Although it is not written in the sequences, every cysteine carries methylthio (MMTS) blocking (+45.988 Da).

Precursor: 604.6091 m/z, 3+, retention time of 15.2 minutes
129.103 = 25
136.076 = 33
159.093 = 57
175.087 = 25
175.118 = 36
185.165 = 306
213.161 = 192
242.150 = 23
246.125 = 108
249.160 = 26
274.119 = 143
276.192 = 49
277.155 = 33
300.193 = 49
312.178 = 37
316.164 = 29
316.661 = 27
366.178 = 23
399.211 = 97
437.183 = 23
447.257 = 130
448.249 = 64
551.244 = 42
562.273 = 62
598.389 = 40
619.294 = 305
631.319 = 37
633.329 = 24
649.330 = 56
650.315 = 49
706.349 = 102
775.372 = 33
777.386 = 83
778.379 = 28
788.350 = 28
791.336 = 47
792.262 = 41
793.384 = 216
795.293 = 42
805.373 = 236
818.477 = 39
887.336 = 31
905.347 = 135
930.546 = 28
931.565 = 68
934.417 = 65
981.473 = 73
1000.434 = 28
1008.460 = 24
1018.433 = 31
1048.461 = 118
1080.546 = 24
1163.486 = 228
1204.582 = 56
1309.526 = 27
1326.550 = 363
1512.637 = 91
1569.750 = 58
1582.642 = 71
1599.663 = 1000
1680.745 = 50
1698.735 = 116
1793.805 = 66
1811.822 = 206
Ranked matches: {"IVSWYDNEWGYSHR": 0.99}
Modified residues: none
Chemical formula: C84H110N22O24
Calculated monoisotopic mass: 1810.8063 Da
Precursor mass error: -0.5 ppm
Matched intensity: 69%
Cleavages seen: 13 of 13
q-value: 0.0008
Protein's organism: Trypanosoma brucei
Neutral mass: 1810.805 Da
Annotated peaks:
- Y immonium, 136.08
- W immonium, 159.09
- y1, 175.12
- a2, 185.17
- b2, 213.16
- internal SW-CO, 246.13
- internal SW, 274.12
- b3, 300.19
- y2, 312.18
- y3, 399.21
- internal SWY, 437.18
- y4, 562.27
- y5, 619.29
- b5-H2O, 631.32
- b5, 649.33
- y6-NH3, 788.35
- y12-H2O^2, 791.34
- y6, 805.37
- y7, 934.42
- y8, 1048.46
- y9, 1163.49
- y10-NH3, 1309.53
- y10, 1326.55
- y11, 1512.64
- y12-NH3, 1582.64
- y12, 1599.66
- y13, 1698.74
- precursor, 1811.82

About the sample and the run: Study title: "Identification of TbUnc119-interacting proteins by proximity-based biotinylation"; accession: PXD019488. The sample was prepared from Trypanosoma brucei. Recorded for this sample: strain: procyclic form; material: cells; genotype: N-terminal BioID2 fusion of TbUnc119 (3HA-BioID2-TbUnc119), cumate-inducible; treatment: proximity biotinylation bait: TbUnc119; extract: streptavidin affinity-purified biotinylated proteins, on-bead trypsin digest. The proteins were cleaved with trypsin. Spectrometer: TripleTOF 5600.